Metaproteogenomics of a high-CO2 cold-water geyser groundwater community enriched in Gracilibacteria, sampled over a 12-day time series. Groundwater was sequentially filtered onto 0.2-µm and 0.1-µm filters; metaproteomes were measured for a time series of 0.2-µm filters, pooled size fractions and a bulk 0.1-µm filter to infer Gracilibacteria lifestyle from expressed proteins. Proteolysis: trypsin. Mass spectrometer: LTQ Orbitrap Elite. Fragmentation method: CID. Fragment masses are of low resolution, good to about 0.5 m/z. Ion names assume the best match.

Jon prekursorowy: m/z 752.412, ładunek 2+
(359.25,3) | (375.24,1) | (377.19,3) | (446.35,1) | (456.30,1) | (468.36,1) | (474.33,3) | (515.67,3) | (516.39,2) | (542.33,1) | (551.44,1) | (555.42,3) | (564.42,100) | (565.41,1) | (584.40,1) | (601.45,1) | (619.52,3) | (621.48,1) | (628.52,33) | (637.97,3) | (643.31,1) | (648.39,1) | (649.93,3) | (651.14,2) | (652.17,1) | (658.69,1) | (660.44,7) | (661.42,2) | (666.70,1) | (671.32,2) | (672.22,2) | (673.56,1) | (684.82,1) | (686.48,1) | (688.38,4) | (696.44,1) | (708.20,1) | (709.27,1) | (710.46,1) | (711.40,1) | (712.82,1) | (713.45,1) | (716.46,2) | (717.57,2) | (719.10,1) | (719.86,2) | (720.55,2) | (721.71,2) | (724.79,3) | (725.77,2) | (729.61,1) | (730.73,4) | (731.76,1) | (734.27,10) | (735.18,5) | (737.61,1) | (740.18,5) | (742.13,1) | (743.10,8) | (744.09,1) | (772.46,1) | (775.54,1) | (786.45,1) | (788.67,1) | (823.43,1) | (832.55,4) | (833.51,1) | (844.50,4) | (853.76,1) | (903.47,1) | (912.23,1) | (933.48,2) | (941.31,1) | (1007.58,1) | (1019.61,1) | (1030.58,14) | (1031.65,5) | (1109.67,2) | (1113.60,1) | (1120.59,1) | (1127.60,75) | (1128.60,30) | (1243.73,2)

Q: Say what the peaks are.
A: 660.44 y(6); 832.55 y(8); 933.48 y(9); 1030.58 y(10); 1127.60 y(11); 564.42 y(11)++; 628.52 y(12)++; 377.19 b(3); 474.33 b(4); 844.50 b(8); 555.42 y(11)-H2O++; 619.52 y(12)-H2O++; 359.25 b(3)-H2O; 661.42 y(6) isotope; 833.51 y(8) isotope; 1031.65 y(10) isotope; 1128.60 y(11) isotope

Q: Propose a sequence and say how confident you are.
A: FTKPPTGDTLAISR [almost certain, 99%]

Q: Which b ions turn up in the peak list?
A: b3, b4 and b8.

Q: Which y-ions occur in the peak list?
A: y6, y8, y9, y10, y11 and y12.